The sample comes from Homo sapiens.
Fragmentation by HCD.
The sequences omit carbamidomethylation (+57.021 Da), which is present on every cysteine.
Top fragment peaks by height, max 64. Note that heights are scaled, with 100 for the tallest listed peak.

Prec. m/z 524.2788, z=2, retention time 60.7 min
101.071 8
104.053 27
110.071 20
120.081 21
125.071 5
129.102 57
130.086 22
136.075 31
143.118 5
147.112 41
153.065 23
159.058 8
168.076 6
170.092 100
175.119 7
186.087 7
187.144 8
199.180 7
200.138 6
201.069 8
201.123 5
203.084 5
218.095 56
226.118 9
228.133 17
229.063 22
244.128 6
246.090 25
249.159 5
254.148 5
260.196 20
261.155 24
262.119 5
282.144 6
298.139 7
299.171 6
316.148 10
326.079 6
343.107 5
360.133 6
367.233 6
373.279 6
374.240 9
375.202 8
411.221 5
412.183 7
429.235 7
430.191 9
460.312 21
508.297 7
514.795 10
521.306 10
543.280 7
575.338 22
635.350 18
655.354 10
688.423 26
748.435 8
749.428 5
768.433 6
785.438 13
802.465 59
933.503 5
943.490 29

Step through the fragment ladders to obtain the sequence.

The neutral mass of the precursor (m/z 524.2788, 2+) is 1046.543 Da.

Reading from the C-terminal end, the y series starts at water plus a proton (19.018):
y1 147.112: +128.094 = K
y2 260.196: +113.084 = L/I
y3 373.279: +113.083 = L/I
y4 460.312: +87.033 = S
y5 575.338: +115.026 = D
y6 688.423: +113.085 = L/I
y7 802.465: +114.042 = N
y8 933.503: +131.038 = M
Spacing between the final y ion and MH+: 114.05 = N

b ladder, starting at 1.007 for a proton, read from the N-terminus:
b2 246.090: +245.083 = a gap that may be M + N (this step gives no order)
b3 360.133: +114.043 = N

Match = NMNLDSLLK, mass (calc.) = 1046.543 Da. These steps cannot tell L from I.

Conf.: 99%
Interpreted peaks: 147.112 -> y1; 260.196 -> y2; 373.279 -> y3; 460.312 -> y4; 575.338 -> y5; 688.423 -> y6; 802.465 -> y7; 933.503 -> y8; 246.090 -> b2; 360.133 -> b3; 129.102 -> y1-H2O; 130.086 -> y1-NH3; 785.438 -> y7-NH3; 229.063 -> b2-NH3; 343.107 -> b3-NH3; 218.095 -> a2; 298.139 -> int(LDS-H2O); 316.148 -> int(LDS); 429.235 -> int(LDSL); 430.191 -> int(NLDS); 104.053 -> immonium M